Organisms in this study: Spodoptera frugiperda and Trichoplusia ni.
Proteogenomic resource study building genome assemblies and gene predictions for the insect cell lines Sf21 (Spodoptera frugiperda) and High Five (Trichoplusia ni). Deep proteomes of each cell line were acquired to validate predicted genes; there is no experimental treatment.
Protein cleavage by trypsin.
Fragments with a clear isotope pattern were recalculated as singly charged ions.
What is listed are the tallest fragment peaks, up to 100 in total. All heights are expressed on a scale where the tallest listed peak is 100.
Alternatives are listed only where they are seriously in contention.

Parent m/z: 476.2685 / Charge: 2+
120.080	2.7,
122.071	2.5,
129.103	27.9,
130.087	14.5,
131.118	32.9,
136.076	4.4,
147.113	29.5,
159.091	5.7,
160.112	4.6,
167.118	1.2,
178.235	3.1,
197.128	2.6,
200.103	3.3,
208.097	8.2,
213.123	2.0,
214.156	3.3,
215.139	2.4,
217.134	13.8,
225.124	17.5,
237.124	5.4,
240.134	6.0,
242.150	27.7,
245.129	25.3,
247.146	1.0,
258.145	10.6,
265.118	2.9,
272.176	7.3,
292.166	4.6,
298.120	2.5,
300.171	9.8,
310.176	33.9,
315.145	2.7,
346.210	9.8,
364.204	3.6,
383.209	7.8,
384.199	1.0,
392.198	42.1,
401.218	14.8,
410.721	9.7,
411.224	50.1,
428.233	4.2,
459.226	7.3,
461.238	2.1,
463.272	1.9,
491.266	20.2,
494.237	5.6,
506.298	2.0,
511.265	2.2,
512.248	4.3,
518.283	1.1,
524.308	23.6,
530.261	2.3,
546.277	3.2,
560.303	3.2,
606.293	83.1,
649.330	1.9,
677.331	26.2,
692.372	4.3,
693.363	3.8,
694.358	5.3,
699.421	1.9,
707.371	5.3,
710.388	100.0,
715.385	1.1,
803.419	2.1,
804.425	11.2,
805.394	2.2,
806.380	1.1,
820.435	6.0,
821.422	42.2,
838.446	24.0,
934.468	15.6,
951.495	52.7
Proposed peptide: LQWLTYK (0.99)
Chemical formula: C47H70N10O11
Precursor error: -0.1 ppm
Bond coverage: 6 of 6
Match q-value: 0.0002
Neutral mass: 950.522 Da
Fragment annotation: 129.103 (y1-H2O); 130.087 (y1-NH3); 136.076 (imm Y); 147.113 (y1); 159.091 (imm W); 197.128 (internal-LT-H2O); 214.156 (a2); 215.139 (internal-LT); 225.124 (b2-NH3); 237.124 (internal-TY-CO); 242.150 (b2); 265.118 (internal-TY); 272.176 (internal-WL-CO); 292.166 (y2-H2O); 300.171 (internal-WL); 310.176 (y2); 315.145 (internal-QW); 383.209 (internal-WLT-H2O); 401.218 (internal-WLT); 410.721 (y6-H2O^2+); 411.224 (y3); 428.233 (b3); 506.298 (y4-H2O); 524.308 (y4); 692.372 (y5-H2O); 693.363 (y5-NH3); 710.388 (y5); 820.435 (y6-H2O); 821.422 (y6-NH3); 838.446 (y6)